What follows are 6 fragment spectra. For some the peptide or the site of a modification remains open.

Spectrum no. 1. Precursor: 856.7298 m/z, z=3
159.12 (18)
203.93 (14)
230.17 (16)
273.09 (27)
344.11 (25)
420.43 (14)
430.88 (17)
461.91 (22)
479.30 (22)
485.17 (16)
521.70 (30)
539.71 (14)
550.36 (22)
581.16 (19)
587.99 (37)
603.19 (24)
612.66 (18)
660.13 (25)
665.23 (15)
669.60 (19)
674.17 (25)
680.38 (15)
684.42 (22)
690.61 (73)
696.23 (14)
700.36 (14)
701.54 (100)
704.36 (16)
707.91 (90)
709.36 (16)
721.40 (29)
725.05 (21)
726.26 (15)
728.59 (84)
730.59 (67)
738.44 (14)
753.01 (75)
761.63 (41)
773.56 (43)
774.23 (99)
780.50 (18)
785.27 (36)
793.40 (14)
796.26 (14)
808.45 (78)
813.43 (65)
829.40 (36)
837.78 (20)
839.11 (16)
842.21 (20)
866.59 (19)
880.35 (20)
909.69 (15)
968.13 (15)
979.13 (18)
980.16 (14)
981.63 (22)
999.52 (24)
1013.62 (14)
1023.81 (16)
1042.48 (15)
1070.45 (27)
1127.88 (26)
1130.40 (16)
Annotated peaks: none
Sequence: no peptide assigned

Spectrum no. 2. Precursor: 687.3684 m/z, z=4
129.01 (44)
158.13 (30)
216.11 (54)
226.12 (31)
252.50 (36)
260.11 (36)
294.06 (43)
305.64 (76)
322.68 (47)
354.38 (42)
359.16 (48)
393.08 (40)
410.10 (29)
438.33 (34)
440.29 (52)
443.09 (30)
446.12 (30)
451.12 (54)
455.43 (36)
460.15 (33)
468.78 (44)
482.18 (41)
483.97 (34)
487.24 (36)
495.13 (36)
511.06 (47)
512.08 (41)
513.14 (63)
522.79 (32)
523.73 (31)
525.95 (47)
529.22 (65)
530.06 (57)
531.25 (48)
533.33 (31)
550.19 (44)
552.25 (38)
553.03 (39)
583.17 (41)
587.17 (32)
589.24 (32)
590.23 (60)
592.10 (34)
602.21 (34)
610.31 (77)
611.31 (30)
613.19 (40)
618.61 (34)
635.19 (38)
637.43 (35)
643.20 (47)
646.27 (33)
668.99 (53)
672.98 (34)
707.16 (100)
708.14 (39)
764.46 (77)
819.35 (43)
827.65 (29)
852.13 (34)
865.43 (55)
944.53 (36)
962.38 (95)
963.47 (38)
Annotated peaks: none
Sequence: not identified

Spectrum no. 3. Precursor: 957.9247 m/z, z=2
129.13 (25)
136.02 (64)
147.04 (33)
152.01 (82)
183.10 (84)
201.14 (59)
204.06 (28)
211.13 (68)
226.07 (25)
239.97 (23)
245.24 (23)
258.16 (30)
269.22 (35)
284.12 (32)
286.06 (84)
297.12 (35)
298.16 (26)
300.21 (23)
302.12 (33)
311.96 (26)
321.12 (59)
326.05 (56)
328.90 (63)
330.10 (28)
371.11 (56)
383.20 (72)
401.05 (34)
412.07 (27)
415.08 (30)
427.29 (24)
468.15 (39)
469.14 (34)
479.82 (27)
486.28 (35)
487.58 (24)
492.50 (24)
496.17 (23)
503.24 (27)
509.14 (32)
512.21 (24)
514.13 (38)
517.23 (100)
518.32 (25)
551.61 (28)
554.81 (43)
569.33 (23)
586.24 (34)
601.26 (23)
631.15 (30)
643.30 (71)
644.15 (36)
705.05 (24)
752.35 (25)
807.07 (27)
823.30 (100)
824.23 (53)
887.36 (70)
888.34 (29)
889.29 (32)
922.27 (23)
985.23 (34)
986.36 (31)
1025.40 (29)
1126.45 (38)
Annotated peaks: none
Sequence: not identified

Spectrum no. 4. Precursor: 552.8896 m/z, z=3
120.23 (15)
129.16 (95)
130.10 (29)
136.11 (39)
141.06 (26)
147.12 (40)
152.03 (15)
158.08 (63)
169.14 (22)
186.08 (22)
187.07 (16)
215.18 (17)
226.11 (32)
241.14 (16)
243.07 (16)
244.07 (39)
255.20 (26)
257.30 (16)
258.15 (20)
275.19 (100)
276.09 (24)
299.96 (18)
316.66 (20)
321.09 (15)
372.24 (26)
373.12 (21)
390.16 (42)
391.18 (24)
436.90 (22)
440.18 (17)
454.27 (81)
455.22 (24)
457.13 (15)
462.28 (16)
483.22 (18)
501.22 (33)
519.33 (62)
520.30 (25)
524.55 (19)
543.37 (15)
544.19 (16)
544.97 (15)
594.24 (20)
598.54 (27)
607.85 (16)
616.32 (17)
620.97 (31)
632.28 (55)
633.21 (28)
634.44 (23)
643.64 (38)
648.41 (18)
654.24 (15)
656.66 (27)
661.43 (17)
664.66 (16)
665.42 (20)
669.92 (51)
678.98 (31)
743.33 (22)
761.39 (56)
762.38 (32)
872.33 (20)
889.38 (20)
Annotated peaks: y_1 = 147.12, y_2 = 275.19, y_3 = 390.16, y_4 = 519.33, y_5 = 632.28, y_6 = 761.39, y_7 = 889.38, b_2 = 186.08, b_4 = 454.27, b_5 = 620.97, y_1-H2O = 129.16, y_2-NH3 = 258.15, b_2-NH3 = 169.14, a_2 = 158.08, y_3-H2O or y_6-H2O^2 = 372.24, Imm-F = 120.23, b_4 M+1 = 455.22, y_4 M+1 = 520.30, y_5 M+1 = 633.21, y_6 M+1 = 762.38
Sequence: NAST[Phospho]S[Phospho]FQELEDKK
Probability: 0.40
Lower-ranked matches: NAS[Phospho]TS[Phospho]FQELEDKK, 0.30; NAS[Phospho]T[Phospho]SFQELEDKK, 0.25
From protein: DnaJ homolog subfamily C member 2 (Dnajc2, P54103)
Taxon: Mus musculus

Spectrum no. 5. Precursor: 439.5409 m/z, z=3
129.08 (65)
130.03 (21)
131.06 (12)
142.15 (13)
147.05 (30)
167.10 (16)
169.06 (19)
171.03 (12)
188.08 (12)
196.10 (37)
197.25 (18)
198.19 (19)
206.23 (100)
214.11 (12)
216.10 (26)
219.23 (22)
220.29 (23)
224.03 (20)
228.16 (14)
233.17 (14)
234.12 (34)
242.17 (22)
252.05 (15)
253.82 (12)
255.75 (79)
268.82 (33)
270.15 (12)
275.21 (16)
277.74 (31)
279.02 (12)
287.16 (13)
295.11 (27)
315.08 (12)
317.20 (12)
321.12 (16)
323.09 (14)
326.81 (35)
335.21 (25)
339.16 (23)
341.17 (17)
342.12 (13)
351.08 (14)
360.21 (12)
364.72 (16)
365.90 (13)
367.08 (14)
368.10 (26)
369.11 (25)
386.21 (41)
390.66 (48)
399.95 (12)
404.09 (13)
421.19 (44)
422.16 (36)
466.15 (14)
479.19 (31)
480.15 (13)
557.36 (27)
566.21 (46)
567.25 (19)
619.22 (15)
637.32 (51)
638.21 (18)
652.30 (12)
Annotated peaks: y_1 = 147.05, y_2 = 234.12, y_3 = 335.21, y_4 = 422.16, y_5 = 479.19, y_6 = 566.21, y_7 = 637.32, b_2 = 216.10, y_1-H2O = 129.08, b_4-H3PO4 = 386.21, b_4-H2O = 466.15, a_2 = 188.08, y_5 M+1 = 480.15, y_6 M+1 = 567.25, y_7 M+1 = 638.21
Sequence: SKTS[Phospho]PVASGSTSK
Probability: 0.50
Lower-ranked matches: S[Phospho]KTSPVASGSTSK, 0.40; SKT[Phospho]SPVASGSTSK, 0.05
From protein: Centrosomal protein of 170 kDa (Cep170, Q6A065)
Taxon: Mus musculus

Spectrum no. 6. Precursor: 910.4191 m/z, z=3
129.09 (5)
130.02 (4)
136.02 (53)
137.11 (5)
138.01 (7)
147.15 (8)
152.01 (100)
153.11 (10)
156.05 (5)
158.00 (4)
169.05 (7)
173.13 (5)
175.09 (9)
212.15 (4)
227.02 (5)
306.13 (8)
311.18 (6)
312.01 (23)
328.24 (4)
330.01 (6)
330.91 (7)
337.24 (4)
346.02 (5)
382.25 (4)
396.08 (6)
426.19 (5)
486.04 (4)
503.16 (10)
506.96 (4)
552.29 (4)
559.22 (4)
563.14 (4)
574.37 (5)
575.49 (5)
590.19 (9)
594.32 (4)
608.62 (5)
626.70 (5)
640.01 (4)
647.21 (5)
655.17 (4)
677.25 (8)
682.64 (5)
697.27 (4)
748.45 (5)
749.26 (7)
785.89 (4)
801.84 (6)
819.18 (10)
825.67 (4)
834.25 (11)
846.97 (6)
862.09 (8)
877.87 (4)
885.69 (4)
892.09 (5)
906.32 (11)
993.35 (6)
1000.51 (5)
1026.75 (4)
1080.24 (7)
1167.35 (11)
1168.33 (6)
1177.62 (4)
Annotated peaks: none
Sequence: unknown

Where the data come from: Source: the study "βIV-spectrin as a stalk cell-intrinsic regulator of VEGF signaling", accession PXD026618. Sample species: Mus musculus. MS instrument: Orbitrap Fusion Lumos. Fragment tolerance: 0.5 m/z.